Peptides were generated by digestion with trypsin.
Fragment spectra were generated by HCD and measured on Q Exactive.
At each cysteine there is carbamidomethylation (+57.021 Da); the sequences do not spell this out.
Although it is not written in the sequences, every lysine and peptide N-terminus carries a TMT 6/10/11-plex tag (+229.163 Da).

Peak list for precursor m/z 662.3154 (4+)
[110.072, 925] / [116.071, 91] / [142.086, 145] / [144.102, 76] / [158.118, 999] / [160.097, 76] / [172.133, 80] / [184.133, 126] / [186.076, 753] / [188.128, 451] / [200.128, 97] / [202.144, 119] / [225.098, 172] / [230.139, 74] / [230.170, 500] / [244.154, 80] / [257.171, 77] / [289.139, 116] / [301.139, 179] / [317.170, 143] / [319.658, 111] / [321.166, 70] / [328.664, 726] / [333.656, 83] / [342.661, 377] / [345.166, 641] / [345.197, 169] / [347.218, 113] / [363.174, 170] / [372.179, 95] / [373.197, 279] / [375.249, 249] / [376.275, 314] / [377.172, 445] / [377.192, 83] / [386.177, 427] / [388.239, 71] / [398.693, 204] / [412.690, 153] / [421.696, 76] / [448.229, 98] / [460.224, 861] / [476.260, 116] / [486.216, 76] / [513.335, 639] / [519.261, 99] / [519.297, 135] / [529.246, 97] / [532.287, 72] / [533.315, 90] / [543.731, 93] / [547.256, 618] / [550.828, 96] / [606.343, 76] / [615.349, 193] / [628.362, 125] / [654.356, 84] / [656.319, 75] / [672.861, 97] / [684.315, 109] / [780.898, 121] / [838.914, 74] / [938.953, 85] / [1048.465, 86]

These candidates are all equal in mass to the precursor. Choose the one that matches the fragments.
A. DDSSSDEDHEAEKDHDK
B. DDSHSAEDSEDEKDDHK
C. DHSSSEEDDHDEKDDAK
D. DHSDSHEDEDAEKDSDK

Choice B, DDSHSAEDSEDEKDDHK. Matched b and y ions stand at 7 for A, 17 for B, 5 for C and 5 for D.

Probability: 99%
Peak annotations:
y(1): 376.275
y(2): 513.335
y(2)++: 257.171
y(3): 628.362
y(5)++: 550.828
y(6)++: 615.349
y(7)++: 672.861
y(9)++: 780.898
b(1): 345.197
b(2): 460.224
b(3): 547.256
b(4): 684.315
b(4)++: 342.661
b(5)++: 386.177
b(6)++: 421.696
b(7)++: 486.216
b(8)++: 543.731
y(6)-H2O++: 606.343
b(3)-H2O: 529.246
b(4)-H2O++: 333.656
b(5)-H2O++: 377.172
b(6)-H2O++: 412.690
a(3): 519.261
a(4): 656.319
internal SH: 225.098
immonium H: 110.072
whole tag: 230.170